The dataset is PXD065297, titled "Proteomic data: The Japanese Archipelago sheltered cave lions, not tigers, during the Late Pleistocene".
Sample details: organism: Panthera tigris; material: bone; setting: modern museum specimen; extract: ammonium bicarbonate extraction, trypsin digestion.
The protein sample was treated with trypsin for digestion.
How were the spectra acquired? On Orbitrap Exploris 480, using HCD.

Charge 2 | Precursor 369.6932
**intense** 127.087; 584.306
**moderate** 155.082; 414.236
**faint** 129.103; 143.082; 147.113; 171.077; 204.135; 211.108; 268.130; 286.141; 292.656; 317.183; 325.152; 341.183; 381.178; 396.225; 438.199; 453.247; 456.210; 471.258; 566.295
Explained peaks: y1 at 147.113, y2 at 204.135, y6 at 584.306, y6 2+ at 292.656, y7 2+ at 341.183, b2 at 155.082, b5 at 438.199, y1-H2O at 129.103, y6-H2O at 566.295, a2 at 127.087, int. PEGP at 381.178
Proposed peptide: GPEGPPGK (confidence 0.95)
Molecular formula: C32H51N9O11; Precursor error: +1.4 ppm; Cleavages seen: 5 of 7; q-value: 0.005; Precursor neutral mass: 737.372 Da